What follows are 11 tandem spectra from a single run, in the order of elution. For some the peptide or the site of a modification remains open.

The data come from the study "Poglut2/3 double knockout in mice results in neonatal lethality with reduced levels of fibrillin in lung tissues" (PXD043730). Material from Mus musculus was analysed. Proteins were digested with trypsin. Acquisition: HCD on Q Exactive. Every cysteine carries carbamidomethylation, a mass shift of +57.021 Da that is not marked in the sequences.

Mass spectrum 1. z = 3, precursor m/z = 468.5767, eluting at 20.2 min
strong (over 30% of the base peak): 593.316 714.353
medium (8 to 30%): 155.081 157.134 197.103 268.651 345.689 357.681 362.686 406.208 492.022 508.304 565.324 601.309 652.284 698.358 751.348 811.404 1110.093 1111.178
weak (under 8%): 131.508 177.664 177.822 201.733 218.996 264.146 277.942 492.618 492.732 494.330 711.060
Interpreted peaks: none made
Best hit: unknown

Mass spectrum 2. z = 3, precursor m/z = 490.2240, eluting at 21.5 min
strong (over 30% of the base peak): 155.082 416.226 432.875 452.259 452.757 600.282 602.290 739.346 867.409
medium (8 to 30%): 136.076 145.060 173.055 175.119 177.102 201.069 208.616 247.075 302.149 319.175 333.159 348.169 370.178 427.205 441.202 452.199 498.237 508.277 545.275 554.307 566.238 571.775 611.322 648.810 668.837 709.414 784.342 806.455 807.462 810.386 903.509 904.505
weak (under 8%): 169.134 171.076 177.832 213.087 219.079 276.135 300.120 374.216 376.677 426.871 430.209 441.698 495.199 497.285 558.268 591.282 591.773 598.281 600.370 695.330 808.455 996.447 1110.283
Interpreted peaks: y1 +R (175.12), y3 +GS (319.18), y4 +P (416.23), y4^2+ (208.62), y5 +E (545.28), y6 +G (602.29), y7 +H (739.35), y7^2+ (370.18), y8 +A (810.39), y9 +G (867.41), y10^2+ +Q (498.24), y11^2+ +F (571.78), y12^2+ +G (600.28), y13^2+ +P (648.81), y13^3+ (432.88), b2 +GD (173.06), y3-NH3 (302.15), y12-H2O^2+ (591.28), y12-NH3^2+ (591.77), a2 (145.06), int. PG (155.08), int. DP (213.09), int. FQ (276.14), int. GFQ (333.16), int. PGFQ (430.21), int. PGFQGA (558.27)
Best hit: GDPGFQGAHGEPGSR
Est. probability: 99%
Modified residues: none | Precursor error: +0.7 ppm | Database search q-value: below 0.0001 | Taxon: Mus musculus | Order not shown by the fragments: G1-D2, G13-S14

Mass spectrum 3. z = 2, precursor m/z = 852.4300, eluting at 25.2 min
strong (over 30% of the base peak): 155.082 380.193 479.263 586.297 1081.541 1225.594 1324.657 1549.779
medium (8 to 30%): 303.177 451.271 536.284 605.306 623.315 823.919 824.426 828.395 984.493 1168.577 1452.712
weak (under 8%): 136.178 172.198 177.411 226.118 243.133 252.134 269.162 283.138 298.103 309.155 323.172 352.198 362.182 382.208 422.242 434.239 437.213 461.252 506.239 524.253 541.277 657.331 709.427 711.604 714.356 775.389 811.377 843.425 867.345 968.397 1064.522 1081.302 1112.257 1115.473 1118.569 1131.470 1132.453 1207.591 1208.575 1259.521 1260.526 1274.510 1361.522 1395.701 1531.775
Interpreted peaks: y3 +AGR (303.18), y6 +PGE (586.30), y7 +A (657.33), y8 +G (714.36), y9 +N (828.40), y11 +GV (984.49), y12 +P (1081.54), y12^2+ (541.28), y13 +S (1168.58), y14 +G (1225.59), y15 +V (1324.66), y16 +A (1395.70), y17 +G (1452.71), y18 +P (1549.78), y18^2+ (775.39), y19^2+ +P (823.92), b2 +GP (155.08), b3 +P (252.13), b4 +G (309.16), b5 +A (380.19), b6 +V (479.26), b7 +G (536.28), b8 +S (623.32), b14 (1118.57), y9-NH3 (811.38), y12-NH3 (1064.52), y14-H2O (1207.59), y14-NH3 (1208.58), y18-H2O (1531.78), b5-H2O (362.18), b6-H2O (461.25), b8-H2O (605.31), a5 (352.20), parent-H2O^2+ (843.43), int. PGA (226.12), int. GAPG (283.14), int. PPGA (323.17), int. PGAVG (382.21), int. PPGAV (422.24), y19^2+ iso1 (824.43)
Best hit: GPPGAVGSPGVNGAPGEAGR
Est. probability: 99%
Modified residues: none | Precursor error: +4.0 ppm | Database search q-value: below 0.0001 | Taxon: Mus musculus | Order not shown by the fragments: G10-V11, P15-E17, A18-R20

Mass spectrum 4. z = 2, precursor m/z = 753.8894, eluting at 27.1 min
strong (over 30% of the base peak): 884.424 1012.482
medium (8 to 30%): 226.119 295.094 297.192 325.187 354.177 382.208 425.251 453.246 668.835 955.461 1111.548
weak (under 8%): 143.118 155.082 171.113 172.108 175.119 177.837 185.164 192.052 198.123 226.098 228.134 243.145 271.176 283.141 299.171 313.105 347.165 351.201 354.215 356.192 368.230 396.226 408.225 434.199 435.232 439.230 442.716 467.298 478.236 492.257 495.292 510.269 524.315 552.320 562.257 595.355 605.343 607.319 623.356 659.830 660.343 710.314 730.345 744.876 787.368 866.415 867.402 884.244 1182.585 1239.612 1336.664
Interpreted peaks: y1 +R (175.12), y3 +GD (347.17), y4 +S (434.20), y6 +GA (562.26), y8 +PA (730.35), y9 +G (787.37), y10 +P (884.42), y10^2+ (442.72), y11 +A (955.46), y11^2+ (478.24), y12 +G (1012.48), y13 +V (1111.55), y14 +A (1182.59), y15 +G (1239.61), y16 +P (1336.66), y16^2+ (668.84), b2 +GI (171.11), b4 +PG (325.19), b5 +A (396.23), b6 +V (495.29), b7 +G (552.32), b8 +A (623.36), y10-H2O (866.42), y10-NH3 (867.40), y16-H2O^2+ (659.83), b8-H2O (605.34), a2 (143.12), a4 (297.19), a5 (368.23), a6 (467.30), a8 (595.36), parent-H2O^2+ (744.88), int. PG (155.08), int. PGA (226.12), int. GAV (228.13), int. GAPG (283.14), int. AVGA (299.17), int. PGAVG (382.21), int. PGAVGA (453.25)
Best hit: GIPGAVGAPGPAGASGDR
Est. probability: 99%
Modified residues: none | Precursor error: +3.7 ppm | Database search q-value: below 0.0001 | Taxon: Mus musculus | Order not shown by the fragments: G1-I2, P11-A12, G13-A14, G16-D17

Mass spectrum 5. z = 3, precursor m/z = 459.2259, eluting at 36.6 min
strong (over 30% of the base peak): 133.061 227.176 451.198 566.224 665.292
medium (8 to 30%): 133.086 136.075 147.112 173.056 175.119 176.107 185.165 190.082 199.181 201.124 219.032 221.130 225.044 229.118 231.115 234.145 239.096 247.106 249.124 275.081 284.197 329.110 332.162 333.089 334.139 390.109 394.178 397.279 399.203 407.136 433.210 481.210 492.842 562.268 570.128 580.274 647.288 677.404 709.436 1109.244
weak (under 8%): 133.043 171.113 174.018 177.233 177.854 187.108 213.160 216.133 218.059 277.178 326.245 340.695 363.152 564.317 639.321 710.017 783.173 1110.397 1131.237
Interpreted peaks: y1 +K (147.11), y2 +S (234.15), y3 +C (394.18), y4 +G (451.20), y5 +D (566.22), y6 +V (665.29), b2 +FT (249.12), y2-H2O (216.13), y6-H2O (647.29), b2-H2O (231.12), b4-H2O (481.21), b5-H2O (580.27), a2 (221.13), int. DG (173.06), int. VL-CO (185.17), int. SV (187.11), int. VL (213.16), int. GC (218.06), int. DGC (333.09), C(cam) immonium (133.04), Y immonium (136.08)
Best hit: FTYSVLVDGCSK
Est. probability: 99%
Modified residues: only the fixed ones | Precursor error: +5.0 ppm | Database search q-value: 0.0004 | Taxon: Mus musculus | Order not shown by the fragments: F1-T2, Y3-L6

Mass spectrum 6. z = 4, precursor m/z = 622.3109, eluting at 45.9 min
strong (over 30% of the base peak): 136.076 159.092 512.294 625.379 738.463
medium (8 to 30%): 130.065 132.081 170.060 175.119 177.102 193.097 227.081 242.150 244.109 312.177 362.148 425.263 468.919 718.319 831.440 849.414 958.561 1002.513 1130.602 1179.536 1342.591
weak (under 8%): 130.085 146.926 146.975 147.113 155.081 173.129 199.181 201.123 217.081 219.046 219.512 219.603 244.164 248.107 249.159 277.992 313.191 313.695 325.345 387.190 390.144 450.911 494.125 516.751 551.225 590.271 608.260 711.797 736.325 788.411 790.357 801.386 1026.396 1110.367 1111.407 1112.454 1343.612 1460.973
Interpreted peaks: y1 +R (175.12), y2 +H (312.18), y3 +I (425.26), y4 +S (512.29), y5 +L (625.38), y5^2+ (313.19), y6 +I (738.46), y10 (1130.60), b2 +WG (244.11), int. PG (155.08), int. LS-CO (173.13), int. LS (201.12), int. LTGD (387.19), Y immonium (136.08), W immonium (159.09)
Best hit: WGYPGEEHSVLTGDGYILSIHR
Est. probability: 90%
Modified residues: none | Precursor error: +4.8 ppm | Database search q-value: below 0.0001 | Taxon: Mus musculus | Order not shown by the fragments: W1-G2, Y3-T12, G13-Y16

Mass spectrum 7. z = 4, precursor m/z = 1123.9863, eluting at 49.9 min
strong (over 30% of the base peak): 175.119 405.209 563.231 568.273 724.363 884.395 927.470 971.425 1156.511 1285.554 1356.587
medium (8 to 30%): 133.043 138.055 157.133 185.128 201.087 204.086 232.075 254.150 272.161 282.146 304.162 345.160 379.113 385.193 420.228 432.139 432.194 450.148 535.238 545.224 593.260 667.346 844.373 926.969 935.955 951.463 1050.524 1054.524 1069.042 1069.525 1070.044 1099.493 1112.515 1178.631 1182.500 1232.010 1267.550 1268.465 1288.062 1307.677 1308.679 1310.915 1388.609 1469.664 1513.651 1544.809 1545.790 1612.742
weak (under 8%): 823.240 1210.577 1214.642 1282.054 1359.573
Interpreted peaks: y1 +R (175.12), y2 +E (304.16), y3 +T (405.21), y4 +Y (568.27), y5 +V (667.35), y6 +G (724.36), y7 +C (884.40), y8 +S (971.43), y9 +Q (1099.49), y10 +G (1156.51), y11 +E (1285.55), y12 +A (1356.59), y13 +L (1469.66), y35^3+ (1310.92), b2 +AL (185.13), b3 +S (272.16), b5 +MC (563.23), b8 +PPS (844.37), b10 +PL (1054.52), b15 (1612.74), y11-H2O (1267.55), b3-H2O (254.15), b4-H2O (385.19), b5-H2O (545.22), b21-NH3^2+ (1112.52), a2 (157.13), a5 (535.24), int. AE (201.09), int. CA (232.08), int. PPS (282.15), int. CAL (345.16), int. SMC (379.11), C(cam) immonium (133.04)
Best hit: ALSMCPPSPLGCELVKEPGCGCCMTCALAEGQSCGVYTER
Est. probability: 90%
Modified residues: only the fixed ones | Precursor error: +6.1 ppm | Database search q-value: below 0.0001 | Taxon: Mus musculus | Order not shown by the fragments: A1-L2, M4-C5, P6-S8, P9-L10, G11-V15, K16-A27

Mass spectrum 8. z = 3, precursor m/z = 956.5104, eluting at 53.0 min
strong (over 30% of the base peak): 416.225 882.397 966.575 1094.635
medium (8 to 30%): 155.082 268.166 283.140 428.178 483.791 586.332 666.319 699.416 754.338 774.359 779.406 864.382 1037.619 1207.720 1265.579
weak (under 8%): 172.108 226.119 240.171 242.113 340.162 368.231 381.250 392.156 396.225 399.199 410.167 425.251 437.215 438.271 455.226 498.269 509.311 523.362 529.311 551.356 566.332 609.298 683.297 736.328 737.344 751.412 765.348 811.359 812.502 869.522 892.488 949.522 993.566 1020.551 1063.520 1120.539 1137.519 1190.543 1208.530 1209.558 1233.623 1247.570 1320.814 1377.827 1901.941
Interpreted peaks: y4 (416.23), y5 +L (529.31), y6 +G (586.33), y7 +L (699.42), y8 +I (812.50), y9 +G (869.52), y10 +P (966.58), y10^2+ (483.79), y11 +A (1037.62), y12 +G (1094.64), y13 +L (1207.72), y14 +L (1320.81), y15 +G (1377.83), y22^2+ (993.57), b2 +GP (155.08), b3 +S (242.11), b5 +GE (428.18), b8 +PGT (683.30), b9 +A (754.34), b10 +G (811.36), b11 +A (882.40), b14 +PGT (1137.52), b16 +AG (1265.58), b23 (1901.94), y4-NH3 (399.20), b5-H2O (410.17), b9-H2O (736.33), b11-H2O (864.38), b15-H2O (1190.54), b16-H2O (1247.57), int. PQ (226.12), int. PGI (268.17), int. GPQ (283.14), int. GPQG (340.16), int. PGIL (381.25), int. PQGL (396.23), int. PGILG (438.27), int. PGTAGA (455.23), int. PQGLL (509.31), int. PGILGL (551.36), int. PQGLLG (566.33)
Best hit: GPSGEPGTAGAPGTAGPQGLLGAPGILGLPGSR
Est. probability: 99%
Modified residues: none | Precursor error: +5.5 ppm | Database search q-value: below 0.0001 | Taxon: Mus musculus | Order not shown by the fragments: G1-P2, G4-E5, P6-T8, P12-T14, A15-G16, P17-Q18, P30-R33

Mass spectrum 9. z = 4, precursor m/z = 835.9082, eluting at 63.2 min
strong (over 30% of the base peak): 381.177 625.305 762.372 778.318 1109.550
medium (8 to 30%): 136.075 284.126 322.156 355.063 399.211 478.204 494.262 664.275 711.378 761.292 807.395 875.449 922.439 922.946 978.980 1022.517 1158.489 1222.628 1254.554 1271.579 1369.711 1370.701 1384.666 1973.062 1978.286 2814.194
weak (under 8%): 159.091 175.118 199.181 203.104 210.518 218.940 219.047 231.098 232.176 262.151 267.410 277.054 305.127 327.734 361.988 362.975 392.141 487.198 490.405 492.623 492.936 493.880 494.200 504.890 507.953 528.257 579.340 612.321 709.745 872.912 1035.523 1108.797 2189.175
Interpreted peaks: y1 +R (175.12), y2 +S (262.15), y3 +H (399.21), y4 +E (528.26), y5 +P (625.31), y6 +H (762.37), y7 +L (875.45), y8 +F (1022.52), y9 +S (1109.55), y10 +L (1222.63), y11 +F (1369.71), y13^2+ +DE (807.40), y15^2+ +TE (922.44), y16^2+ +L (978.98), y17^2+ +L (1035.52), b3 +WYQ (478.20), b5 +AD (664.28), b6 +N (778.32), b10 (1158.49), b11 +L (1271.58), b12 +L (1384.67), b6-NH3 (761.29), b11-NH3 (1254.55), a2 (322.16), int. TE-CO (203.10), int. TE (231.10), int. PAD (284.13), int. PPAD (381.18), int. PPADL (494.26), Y immonium (136.08), W immonium (159.09), y15^2+ iso1 (922.95)
Best hit: WYQADNPPADLLLTEDEFLSFLHPEHSR
Est. probability: 99%
Modified residues: none | Precursor error: +6.0 ppm | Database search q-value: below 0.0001 | Taxon: Mus musculus | Order not shown by the fragments: W1-Q3, A4-D5, P7-D10, T14-E15, D16-E17

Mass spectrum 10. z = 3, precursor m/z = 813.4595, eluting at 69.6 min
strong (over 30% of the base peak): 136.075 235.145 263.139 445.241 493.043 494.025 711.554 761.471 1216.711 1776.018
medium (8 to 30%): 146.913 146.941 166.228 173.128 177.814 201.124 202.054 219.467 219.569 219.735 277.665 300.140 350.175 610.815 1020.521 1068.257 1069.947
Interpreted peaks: y6 (761.47), y10 (1216.71), y15 (1776.02), b2 +YV (263.14), b3 +S (350.18), b4-H2O (445.24), a2 (235.15), int. SL-CO (173.13), int. SL (201.12), int. PMA (300.14), Y immonium (136.08)
Best hit: YVSLVTPMALFNLIDTFPLRK
Est. probability: 90%
Modified residues: none | Precursor error: +5.1 ppm | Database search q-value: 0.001 | Taxon: Mus musculus | Order not shown by the fragments: Y1-V2, L4-T6, P7-F11, N12-D15, T16-K21

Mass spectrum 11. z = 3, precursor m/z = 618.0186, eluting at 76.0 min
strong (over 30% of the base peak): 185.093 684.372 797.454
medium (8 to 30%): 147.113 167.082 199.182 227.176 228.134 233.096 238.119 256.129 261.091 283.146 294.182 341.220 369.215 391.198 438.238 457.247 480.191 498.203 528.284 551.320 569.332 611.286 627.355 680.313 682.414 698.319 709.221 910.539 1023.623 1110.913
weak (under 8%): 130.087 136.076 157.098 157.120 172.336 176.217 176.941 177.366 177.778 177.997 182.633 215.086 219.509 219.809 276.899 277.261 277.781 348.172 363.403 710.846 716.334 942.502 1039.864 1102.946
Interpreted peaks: y1 +K (147.11), y2 +F (294.18), y3 +Y (457.25), y4 +A (528.28), y5 +V (627.36), y6 +G (684.37), y7 +L (797.45), y8 +L (910.54), y9 +L (1023.62), b2 +EM (261.09), b7 (716.33), b9 +IL (942.50), y1-NH3 (130.09), y4-NH3^2+ (256.13), b5-H2O (498.20), b6-H2O (611.29), b7-H2O (698.32), a2 (233.10), int. GV (157.10), int. PS-H2O (167.08), int. PS (185.09), int. IL-CO (199.18), int. IL (227.18), int. GVA (228.13), int. LGVA (341.22), int. PSAL (369.22), int. GVAY (391.20), int. PSALSI (569.33), Y immonium (136.08)
Best hit: EMPSALSILLLGVAYFK
Est. probability: 99%
Modified residues: none | Precursor error: +6.7 ppm | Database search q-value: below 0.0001 | Taxon: Mus musculus | Order not shown by the fragments: E1-M2, P3-S7